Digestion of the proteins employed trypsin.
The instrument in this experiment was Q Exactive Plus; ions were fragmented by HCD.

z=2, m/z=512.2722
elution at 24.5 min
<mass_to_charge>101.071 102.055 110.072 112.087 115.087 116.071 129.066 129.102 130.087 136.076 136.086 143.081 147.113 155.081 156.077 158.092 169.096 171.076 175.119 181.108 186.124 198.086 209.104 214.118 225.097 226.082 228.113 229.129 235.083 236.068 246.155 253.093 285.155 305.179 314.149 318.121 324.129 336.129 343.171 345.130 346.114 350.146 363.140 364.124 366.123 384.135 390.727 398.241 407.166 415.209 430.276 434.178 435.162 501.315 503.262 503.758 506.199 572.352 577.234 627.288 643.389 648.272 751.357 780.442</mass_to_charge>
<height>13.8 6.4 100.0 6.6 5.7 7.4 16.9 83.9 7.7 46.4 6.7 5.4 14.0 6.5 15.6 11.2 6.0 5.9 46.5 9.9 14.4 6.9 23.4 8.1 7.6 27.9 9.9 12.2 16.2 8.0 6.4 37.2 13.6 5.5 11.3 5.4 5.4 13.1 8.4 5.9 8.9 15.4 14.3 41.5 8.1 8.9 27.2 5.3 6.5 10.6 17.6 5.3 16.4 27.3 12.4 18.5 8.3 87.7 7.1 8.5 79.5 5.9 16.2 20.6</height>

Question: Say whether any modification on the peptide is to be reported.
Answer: No modification to report.

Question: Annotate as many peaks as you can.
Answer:
y1 175.119
y2 246.155
y4 430.276
y5 501.315
y6 572.352
y7 643.389
y8 780.442
y8^2 390.727
y1-17 158.092
y2-17 229.129
b2-18 226.082
b3-18 363.140
b3-17 364.124
b4-18 434.178
b4-17 435.162
b5-17 506.199
b6-17 577.234
b7-17 648.272
a1 101.071
precursor-18^2 503.262
precursor-17^2 503.758
internal-AA-28 115.087
internal-AA 143.081
internal-HA-28 181.108
internal-HA 209.104
internal-AAA 214.118
internal-DH-28 225.097
internal-DH 253.093
internal-AAAA 285.155
internal-DHA 324.129
imm. H 110.072
imm. R-17 112.087

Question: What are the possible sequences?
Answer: QDHAAAAIAR
Estimated confidence: secure
Not ruled out: none

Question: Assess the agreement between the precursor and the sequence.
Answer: With a calculated m/z of 512.2701, the error comes to +4.0 ppm.